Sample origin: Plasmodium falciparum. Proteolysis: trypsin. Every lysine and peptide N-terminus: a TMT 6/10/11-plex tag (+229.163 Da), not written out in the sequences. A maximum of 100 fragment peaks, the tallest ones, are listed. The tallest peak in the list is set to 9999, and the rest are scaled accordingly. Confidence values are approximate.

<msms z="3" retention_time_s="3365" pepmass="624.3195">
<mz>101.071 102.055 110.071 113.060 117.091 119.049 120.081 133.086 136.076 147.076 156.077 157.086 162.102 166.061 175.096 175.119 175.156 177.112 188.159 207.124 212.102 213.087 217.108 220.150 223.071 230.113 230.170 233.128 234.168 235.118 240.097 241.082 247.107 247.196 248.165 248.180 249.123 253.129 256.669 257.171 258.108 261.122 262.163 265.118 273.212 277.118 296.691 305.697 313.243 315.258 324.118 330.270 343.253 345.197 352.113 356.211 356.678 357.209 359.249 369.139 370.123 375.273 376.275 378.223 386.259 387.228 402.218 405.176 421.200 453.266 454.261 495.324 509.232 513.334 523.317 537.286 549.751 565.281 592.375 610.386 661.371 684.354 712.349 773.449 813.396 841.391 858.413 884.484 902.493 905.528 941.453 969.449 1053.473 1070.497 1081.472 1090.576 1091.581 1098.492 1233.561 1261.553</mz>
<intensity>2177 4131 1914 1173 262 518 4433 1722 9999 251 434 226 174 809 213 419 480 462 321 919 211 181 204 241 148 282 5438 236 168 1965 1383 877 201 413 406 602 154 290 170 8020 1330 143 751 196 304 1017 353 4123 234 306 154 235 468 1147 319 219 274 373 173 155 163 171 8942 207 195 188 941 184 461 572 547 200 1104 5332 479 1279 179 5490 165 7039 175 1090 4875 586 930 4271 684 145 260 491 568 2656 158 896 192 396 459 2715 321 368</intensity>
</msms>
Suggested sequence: DGYFEQEYPHK
Probability: 99%
Modifications: only the fixed ones
Molecular formula: C81[13C]8H125N17[15N]2O25
Monoisotopic mass: 1869.9303 Da
Precursor error: +3.4 ppm
Intensity explained: 82%
Neutral mass: 1869.937 Da
Fragment assignments: imm Q (101.071); imm E (102.055); imm H (110.071); imm F (120.081); imm Y (136.076); internal-PH-CO (207.124); internal-EQ-CO (230.113); tag ion (230.170); internal-YP-CO (233.128); internal-PH (235.118); internal-EQ-H2O (240.097); internal-FE-CO (249.123); y(2)(2+) (257.171); internal-EQ (258.108); internal-YP (261.122); internal-FE (277.118); y(3)(2+) (305.697); b(1) (345.197); y(1)-NH3 (359.249); y(1) (376.275); y(4)(2+) (387.228); b(2) (402.218); internal-FEQ (405.176); y(2)-H2O (495.324); y(2) (513.334); a(3) (537.286); b(3) (565.281); y(3)-H2O (592.375); y(3) (610.386); a(4) (684.354); b(4) (712.349); y(4) (773.449); a(5) (813.396); b(5) (841.391); y(5)-H2O (884.484); y(5) (902.493); a(6) (941.453); b(6) (969.449); a(7) (1070.497); b(7)-NH3 (1081.472); b(7) (1098.492); a(8) (1233.561); b(8) (1261.553)